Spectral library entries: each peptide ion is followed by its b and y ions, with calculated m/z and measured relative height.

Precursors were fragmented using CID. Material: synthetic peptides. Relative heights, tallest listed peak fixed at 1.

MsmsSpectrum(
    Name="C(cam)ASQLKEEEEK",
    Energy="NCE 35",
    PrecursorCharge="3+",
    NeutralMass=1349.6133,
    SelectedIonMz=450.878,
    mz_values=[147.113, 203.103, 232.075, 276.155, 319.107, 332.145, 396.193, 405.198, 452.735, 473.719, 534.241, 538.240, 560.250, 560.280, 595.799, 602.761, 663.283, 688.345, 791.378, 817.387, 904.462, 946.430, 1032.521, 1075.472],
    intensity_values=[0.060, 0.009, 0.121, 0.412, 0.068, 0.045, 0.268, 0.119, 0.004, 0.455, 0.117, 0.293, 1.000, 1.000, 0.365, 0.225, 0.269, 0.023, 0.044, 0.011, 0.030, 0.017, 0.001, 0.009],
    annotation=["y1", "y3++", "b2", "y2", "b3", "y5++", "y6++", "y3", "y7++", "b8++", "y4", "b9++", "b5", "y9++", "y10++", "b10++", "y5", "b6", "y6", "b7", "y7", "b8", "y8", "b9"]
)

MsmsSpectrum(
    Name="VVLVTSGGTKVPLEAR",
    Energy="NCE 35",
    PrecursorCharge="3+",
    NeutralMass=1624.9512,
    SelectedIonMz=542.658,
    mz_values=[175.119, 188.103, 199.144, 246.156, 293.171, 312.228, 342.706, 375.199, 406.753, 411.297, 457.277, 471.785, 488.283, 512.344, 514.298, 521.319, 569.845, 585.336, 599.376, 608.338, 626.387, 656.398, 657.872, 684.404, 690.909, 713.419, 714.414, 726.427, 763.949, 812.499, 814.467, 913.547, 942.562, 970.568, 1027.589, 1041.630],
    intensity_values=[0.022, 0.001, 0.058, 0.009, 0.172, 0.022, 0.018, 0.043, 0.012, 0.059, 0.028, 0.106, 0.051, 0.046, 0.145, 0.395, 0.019, 0.291, 0.019, 0.102, 0.035, 0.075, 0.160, 0.025, 0.027, 0.037, 1.000, 0.018, 0.046, 0.008, 0.008, 0.007, 0.074, 0.006, 0.001, 0.057],
    annotation=["y1", "y3++", "b2", "y2", "y5++", "b3", "y6++", "y3", "y7++", "b4", "y8++", "b10++", "y4", "b5", "y10++", "b11++", "b12++", "y5", "b6", "y12++", "b13++", "b7", "y13++", "y6", "b14++", "b8", "y14++", "b15++", "y15++", "y7", "b9", "y8", "b10", "y9", "y10", "b11"]
)

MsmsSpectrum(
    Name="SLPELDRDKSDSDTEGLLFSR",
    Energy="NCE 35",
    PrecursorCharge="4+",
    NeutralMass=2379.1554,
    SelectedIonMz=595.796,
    mz_values=[175.119, 201.123, 205.113, 261.655, 262.151, 298.176, 318.197, 346.708, 352.189, 381.200, 409.219, 411.229, 419.542, 427.219, 448.553, 485.576, 486.895, 519.267, 520.578, 522.303, 540.303, 562.783, 563.592, 571.296, 582.599, 614.294, 635.388, 651.989, 655.330, 663.812, 672.326, 692.409, 695.003, 707.011, 727.354, 727.860, 729.839, 765.048, 780.363, 785.373, 811.431, 821.452, 844.884, 863.424, 873.395, 920.937, 922.499, 926.458, 929.937, 977.479, 986.479, 1037.526, 1060.013, 1141.585, 1256.612],
    intensity_values=[0.005, 0.038, 0.013, 0.155, 0.155, 0.001, 0.020, 0.052, 0.002, 0.003, 0.881, 0.034, 0.006, 0.005, 0.006, 0.053, 0.019, 0.006, 0.025, 0.532, 0.028, 0.013, 0.065, 0.022, 0.125, 0.028, 0.042, 0.046, 0.005, 0.008, 0.009, 0.131, 0.010, 0.130, 0.276, 0.276, 0.018, 0.006, 0.090, 0.009, 0.014, 0.030, 0.217, 0.004, 0.863, 0.062, 0.012, 0.001, 1.000, 0.011, 0.116, 0.002, 0.004, 0.001, 0.001],
    annotation=["y1", "b2", "y3++", "y4++", "y2", "b3", "y5++", "y6++", "b9+++", "b10+++", "y3", "y7++", "b11+++", "b4", "b12+++", "y13+++", "b13+++", "y9++", "b14+++", "y4", "b5", "y10++", "b15+++", "b10++", "b16+++", "y16+++", "y5", "y17+++", "b6", "y12++", "b12++", "y6", "y18+++", "b19+++", "y19+++", "y13++", "b13++", "y20+++", "b14++", "y14++", "b7", "y7", "b15++", "y15++", "b16++", "y16++", "y8", "b8", "b17++", "y17++", "b18++", "y9", "b19++", "b10", "b11"]
)

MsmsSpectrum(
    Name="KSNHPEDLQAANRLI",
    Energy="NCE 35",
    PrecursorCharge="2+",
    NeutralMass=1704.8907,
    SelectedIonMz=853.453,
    mz_values=[245.186, 330.177, 393.235, 401.287, 461.225, 467.236, 507.291, 515.330, 525.254, 560.773, 564.289, 571.812, 586.367, 596.291, 620.338, 653.313, 657.404, 688.868, 693.331, 731.363, 745.889, 785.463, 787.905, 789.405, 808.358, 898.547, 921.442, 1013.574, 1049.501, 1120.538, 1142.616, 1191.575, 1239.669, 1305.618, 1376.728, 1461.719, 1490.771, 1574.803, 1577.803],
    intensity_values=[0.002, 0.011, 0.003, 0.014, 0.010, 0.280, 0.006, 0.036, 0.010, 0.012, 0.009, 0.005, 0.064, 0.007, 0.046, 0.010, 0.115, 0.109, 0.070, 0.143, 0.105, 0.140, 0.273, 0.308, 0.426, 0.606, 0.051, 0.130, 0.074, 0.056, 0.061, 0.031, 1.000, 0.017, 0.083, 0.005, 0.021, 0.001, 0.010],
    annotation=["y2", "b3", "y7++", "y3", "b8++", "b4", "y9++", "y4", "b9++", "b10++", "b5", "y10++", "y5", "b11++", "y11++", "b12++", "y6", "y12++", "b6", "b13++", "y13++", "y7", "b14++", "y14++", "b7", "y8", "b8", "y9", "b9", "b10", "y10", "b11", "y11", "b12", "y12", "b13", "y13", "b14", "y14"]
)

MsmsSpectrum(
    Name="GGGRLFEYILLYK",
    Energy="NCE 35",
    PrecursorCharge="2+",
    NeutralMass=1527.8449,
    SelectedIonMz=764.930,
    mz_values=[310.176, 328.173, 423.260, 440.719, 441.257, 471.271, 497.261, 536.344, 544.805, 553.803, 588.325, 601.347, 610.345, 649.428, 679.398, 707.908, 717.368, 736.419, 812.492, 880.431, 941.534, 993.515, 1088.603, 1106.599, 1201.687, 1219.683, 1357.788, 1382.747],
    intensity_values=[0.294, 0.029, 0.144, 0.057, 0.025, 0.002, 0.231, 0.184, 0.045, 0.375, 0.042, 0.023, 0.074, 0.060, 0.011, 0.027, 0.259, 0.105, 0.119, 0.178, 0.041, 0.513, 0.066, 0.683, 0.086, 1.000, 0.001, 0.306],
    annotation=["y2", "b4", "y3", "b8++", "b5", "y7++", "b9++", "y4", "y8++", "b10++", "b6", "y9++", "b11++", "y5", "y10++", "y11++", "b7", "y12++", "y6", "b8", "y7", "b9", "y8", "b10", "y9", "b11", "y10", "b12"]
)

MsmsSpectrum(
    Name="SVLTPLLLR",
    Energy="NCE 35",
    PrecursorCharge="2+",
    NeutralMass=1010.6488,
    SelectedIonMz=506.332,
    mz_values=[175.119, 187.108, 288.203, 300.192, 306.216, 356.739, 401.239, 401.287, 413.281, 462.816, 514.371, 611.376, 611.424, 712.472, 724.460, 825.556, 837.544],
    intensity_values=[0.012, 0.265, 0.053, 0.175, 0.113, 0.043, 0.475, 0.475, 0.213, 0.005, 0.009, 0.880, 0.880, 0.485, 0.029, 1.000, 0.014],
    annotation=["y1", "b2", "y2", "b3", "y5++", "y6++", "b4", "y3", "y7++", "y8++", "y4", "b6", "y5", "y6", "b7", "y7", "b8"]
)

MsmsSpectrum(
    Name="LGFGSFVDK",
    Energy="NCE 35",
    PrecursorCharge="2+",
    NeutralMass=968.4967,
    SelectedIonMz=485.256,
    mz_values=[147.113, 171.113, 262.140, 298.158, 318.181, 361.208, 375.203, 400.203, 428.714, 462.235, 508.277, 595.309, 609.303, 652.330, 708.372, 799.398, 823.398, 856.420],
    intensity_values=[0.022, 0.175, 0.135, 0.001, 0.131, 0.051, 0.049, 0.917, 0.196, 0.028, 0.108, 0.206, 0.022, 0.900, 0.068, 1.000, 0.114, 0.657],
    annotation=["y1", "b2", "y2", "y5++", "b3", "y3", "b4", "y7++", "y8++", "b5", "y4", "y5", "b6", "y6", "b7", "y7", "b8", "y8"]
)

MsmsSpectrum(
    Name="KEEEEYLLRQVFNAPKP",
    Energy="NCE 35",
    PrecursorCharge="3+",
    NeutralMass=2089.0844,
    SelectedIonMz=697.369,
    mz_values=[244.166, 258.145, 323.140, 337.187, 341.218, 387.187, 412.255, 461.214, 516.230, 526.298, 585.343, 595.806, 645.273, 659.836, 673.367, 709.370, 723.417, 772.435, 782.904, 787.938, 808.336, 839.925, 852.459, 875.444, 900.494, 916.981, 921.420, 923.970, 981.502, 988.018, 1034.504, 1056.595, 1169.679, 1190.605, 1282.763, 1318.664, 1417.732, 1564.801, 1678.844, 1749.881, 1846.933],
    intensity_values=[0.182, 0.027, 0.018, 0.009, 0.062, 0.035, 0.053, 0.033, 0.045, 0.043, 0.104, 0.100, 0.167, 0.277, 0.155, 0.143, 0.158, 0.037, 0.129, 0.105, 0.027, 0.303, 0.168, 1.000, 0.049, 0.361, 0.054, 0.112, 0.830, 0.536, 0.047, 0.012, 0.008, 0.021, 0.010, 0.003, 0.016, 0.008, 0.004, 0.017, 0.001],
    annotation=["y2", "b2", "b5++", "y6++", "y3", "b3", "y4", "b7++", "b4", "y5", "y10++", "b9++", "b5", "b10++", "y6", "b11++", "y12++", "y7", "b12++", "y13++", "b6", "b13++", "y14++", "b14++", "y8", "y15++", "b7", "b15++", "y16++", "b16++", "b8", "y9", "y10", "b9", "y11", "b10", "b11", "b12", "b13", "b14", "b15"]
)

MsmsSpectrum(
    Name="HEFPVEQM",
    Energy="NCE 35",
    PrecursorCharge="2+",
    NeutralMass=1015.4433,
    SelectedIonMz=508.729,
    mz_values=[150.058, 256.119, 267.109, 278.117, 305.653, 370.174, 407.159, 414.177, 434.203, 511.230, 603.281, 610.298, 739.341, 750.349, 867.400, 879.392],
    intensity_values=[0.131, 0.057, 0.038, 0.370, 0.074, 0.567, 0.218, 0.261, 0.392, 0.004, 0.210, 1.000, 0.945, 0.019, 0.965, 0.002],
    annotation=["y1", "b4++", "b2", "y2", "b5++", "b6++", "y3", "b3", "b7++", "b4", "y5", "b5", "b6", "y6", "b7", "y7"]
)

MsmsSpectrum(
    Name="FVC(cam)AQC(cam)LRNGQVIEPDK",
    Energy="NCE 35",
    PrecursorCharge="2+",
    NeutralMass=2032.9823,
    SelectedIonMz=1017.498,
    mz_values=[359.193, 407.175, 443.237, 478.212, 488.235, 500.259, 518.247, 575.268, 578.309, 601.319, 603.779, 606.270, 667.808, 700.388, 766.301, 773.885, 778.896, 828.446, 838.406, 879.385, 885.468, 944.446, 999.511, 1035.486, 1149.529, 1155.612, 1206.551, 1268.696, 1334.609, 1428.726, 1433.678, 1546.762, 1556.785, 1627.822, 1675.804, 1772.857, 1787.853, 1887.884],
    intensity_values=[1.000, 0.074, 0.006, 0.035, 0.236, 0.004, 0.019, 0.014, 0.007, 0.261, 0.045, 0.043, 0.049, 0.177, 0.079, 0.054, 0.015, 0.034, 0.016, 0.032, 0.145, 0.150, 0.149, 0.178, 0.117, 0.148, 0.059, 0.067, 0.203, 0.085, 0.288, 0.461, 0.023, 0.007, 0.602, 0.004, 0.002, 0.012],
    annotation=["y3", "b3", "y8++", "b4", "y4", "y9++", "b8++", "b9++", "y10++", "y5", "b10++", "b5", "b11++", "y6", "b6", "b13++", "y13++", "y7", "b14++", "b7", "y8", "b16++", "y9", "b8", "b9", "y10", "b10", "y11", "b11", "y12", "b12", "b13", "y13", "y14", "b14", "b15", "y15", "b16"]
)

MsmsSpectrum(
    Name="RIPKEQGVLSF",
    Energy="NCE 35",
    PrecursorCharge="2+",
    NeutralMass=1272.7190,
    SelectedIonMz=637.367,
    mz_values=[253.118, 270.192, 312.695, 366.202, 367.245, 376.724, 405.235, 454.248, 454.769, 465.271, 495.340, 502.774, 511.311, 522.292, 554.827, 559.316, 624.383, 650.351, 752.441, 779.393, 809.463, 907.488, 908.531, 1004.541, 1021.615, 1108.647, 1117.625],
    intensity_values=[0.208, 0.855, 0.032, 0.102, 0.060, 0.059, 0.036, 0.031, 0.225, 0.018, 0.420, 0.842, 0.937, 0.033, 0.697, 0.019, 0.407, 0.061, 0.887, 0.059, 0.115, 0.029, 1.000, 0.443, 0.306, 0.016, 0.046],
    annotation=["y2", "b2", "b5++", "y3", "b3", "b6++", "b7++", "y8++", "b8++", "y4", "b4", "y9++", "b9++", "y5", "b10++", "y10++", "b5", "y6", "b6", "y7", "b7", "y8", "b8", "y9", "b9", "b10", "y10"]
)

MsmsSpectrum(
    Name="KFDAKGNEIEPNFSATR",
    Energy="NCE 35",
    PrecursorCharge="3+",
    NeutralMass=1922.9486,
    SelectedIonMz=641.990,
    mz_values=[196.102, 276.167, 276.171, 324.179, 347.204, 348.177, 381.201, 391.198, 396.704, 434.236, 445.722, 461.225, 462.235, 502.264, 566.785, 581.304, 582.288, 590.330, 615.312, 647.351, 672.333, 695.347, 731.868, 745.867, 761.394, 767.386, 789.383, 792.400, 824.900, 824.902, 875.426, 890.437, 898.434, 921.442, 1003.521, 1034.526, 1132.563, 1163.569, 1229.616, 1277.612, 1334.634],
    intensity_values=[0.001, 0.030, 0.030, 0.002, 0.029, 0.010, 0.006, 0.042, 0.497, 0.143, 0.040, 0.005, 0.049, 0.122, 0.311, 0.133, 0.042, 0.040, 0.037, 0.002, 0.023, 0.091, 0.052, 0.024, 0.031, 0.144, 0.009, 1.000, 0.189, 0.189, 0.027, 0.080, 0.745, 0.258, 0.062, 0.051, 0.206, 0.006, 0.001, 0.003, 0.011],
    annotation=["b3++", "y2", "b2", "b6++", "y3", "y6++", "b7++", "b3", "y7++", "y4", "b8++", "y8++", "b4", "b9++", "b10++", "y5", "y10++", "b5", "b11++", "b6", "b12++", "y6", "y13++", "b13++", "b7", "y14++", "b14++", "y7", "y15++", "b15++", "b16++", "b8", "y16++", "y8", "b9", "y9", "b10", "y10", "b11", "y11", "y12"]
)